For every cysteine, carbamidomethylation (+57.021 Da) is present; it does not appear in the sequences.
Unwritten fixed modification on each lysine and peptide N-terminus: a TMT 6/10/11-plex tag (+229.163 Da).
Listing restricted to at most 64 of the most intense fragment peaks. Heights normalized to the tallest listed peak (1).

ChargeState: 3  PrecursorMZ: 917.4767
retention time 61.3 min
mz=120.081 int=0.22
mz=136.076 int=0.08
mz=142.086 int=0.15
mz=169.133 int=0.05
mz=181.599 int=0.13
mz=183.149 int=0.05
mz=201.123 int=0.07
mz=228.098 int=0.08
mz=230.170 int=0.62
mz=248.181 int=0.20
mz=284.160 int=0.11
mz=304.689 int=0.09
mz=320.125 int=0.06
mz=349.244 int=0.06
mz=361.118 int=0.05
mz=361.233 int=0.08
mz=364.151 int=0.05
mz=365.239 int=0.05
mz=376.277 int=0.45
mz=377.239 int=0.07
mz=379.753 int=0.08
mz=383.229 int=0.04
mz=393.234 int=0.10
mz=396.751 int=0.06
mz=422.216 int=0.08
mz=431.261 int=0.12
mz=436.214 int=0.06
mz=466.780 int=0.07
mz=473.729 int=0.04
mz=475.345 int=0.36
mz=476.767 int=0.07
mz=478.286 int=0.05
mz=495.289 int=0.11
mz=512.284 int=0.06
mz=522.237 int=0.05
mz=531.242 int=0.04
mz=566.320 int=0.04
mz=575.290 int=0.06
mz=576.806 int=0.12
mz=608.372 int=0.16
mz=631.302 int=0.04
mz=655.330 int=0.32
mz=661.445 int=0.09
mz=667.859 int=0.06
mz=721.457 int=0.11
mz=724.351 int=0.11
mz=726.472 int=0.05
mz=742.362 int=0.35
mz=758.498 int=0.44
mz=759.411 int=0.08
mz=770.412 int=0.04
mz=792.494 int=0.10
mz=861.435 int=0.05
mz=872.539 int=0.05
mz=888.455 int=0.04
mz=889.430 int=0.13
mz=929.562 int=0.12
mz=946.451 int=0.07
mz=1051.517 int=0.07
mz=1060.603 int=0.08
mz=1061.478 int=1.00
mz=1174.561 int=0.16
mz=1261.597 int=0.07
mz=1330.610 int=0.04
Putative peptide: HGAILACAEVTYALYELAAQSNR
Reliability: 0.99
Competing matches: none found
Mods: only the fixed ones; Theoretical neutral mass: 2749.4060 Da; Error: +0.8 ppm; Intensity explained: 25%; Bonds covered: 11 of 22; From protein: Tubulin-specific chaperone D (Tbcd, A0A8I5ZJB6); Residues: 621-643; Order not fixed by the main ion series: H1-A3, V10-L14, L17-A18, A19-R23
Labelled peaks:
mz=120.081 int=0.22 (none)
mz=136.076 int=0.08 (immonium Y)
mz=142.086 int=0.15 (none)
mz=169.133 int=0.05 (none)
mz=181.599 int=0.13 (none)
mz=183.149 int=0.05 (none)
mz=201.123 int=0.07 (none)
mz=228.098 int=0.08 (none)
mz=230.170 int=0.62 (cleaved tag)
mz=248.181 int=0.20 (none)
mz=284.160 int=0.11 (none)
mz=304.689 int=0.09 (b4++)
mz=320.125 int=0.06 (none)
mz=349.244 int=0.06 (none)
mz=361.118 int=0.05 (none)
mz=361.233 int=0.08 (b5++)
mz=364.151 int=0.05 (none)
mz=365.239 int=0.05 (none)
mz=376.277 int=0.45 (none)
mz=377.239 int=0.07 (none)
mz=379.753 int=0.08 (none)
mz=383.229 int=0.04 (none)
mz=393.234 int=0.10 (none)
mz=396.751 int=0.06 (b6++)
mz=422.216 int=0.08 (none)
mz=431.261 int=0.12 (none)
mz=436.214 int=0.06 (y8-NH3++)
mz=466.780 int=0.07 (none)
mz=473.729 int=0.04 (none)
mz=475.345 int=0.36 (none)
mz=476.767 int=0.07 (b7++)
mz=478.286 int=0.05 (none)
mz=495.289 int=0.11 (b3+)
mz=512.284 int=0.06 (b8++)
mz=522.237 int=0.05 (none)
mz=531.242 int=0.04 (none)
mz=566.320 int=0.04 (none)
mz=575.290 int=0.06 (y5+)
mz=576.806 int=0.12 (b9++)
mz=608.372 int=0.16 (b4+)
mz=631.302 int=0.04 (none)
mz=655.330 int=0.32 (none)
mz=661.445 int=0.09 (none)
mz=667.859 int=0.06 (b11-H2O++)
mz=721.457 int=0.11 (b5+)
mz=724.351 int=0.11 (none)
mz=726.472 int=0.05 (none)
mz=742.362 int=0.35 (none)
mz=758.498 int=0.44 (none)
mz=759.411 int=0.08 (y7+)
mz=770.412 int=0.04 (none)
mz=792.494 int=0.10 (b6+)
mz=861.435 int=0.05 (none)
mz=872.539 int=0.05 (none)
mz=888.455 int=0.04 (y8+)
mz=889.430 int=0.13 (none)
mz=929.562 int=0.12 (none)
mz=946.451 int=0.07 (none)
mz=1051.517 int=0.07 (y9+)
mz=1060.603 int=0.08 (none)
mz=1061.478 int=1.00 (none)
mz=1174.561 int=0.16 (none)
mz=1261.597 int=0.07 (none)
mz=1330.610 int=0.04 (none)

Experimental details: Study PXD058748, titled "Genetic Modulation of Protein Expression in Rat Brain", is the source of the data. The sample was taken from Rattus norvegicus. Sample details: material: whole brain. The digestion used trypsin. The fragmentation method was HCD, and the measurements were made on Orbitrap Fusion.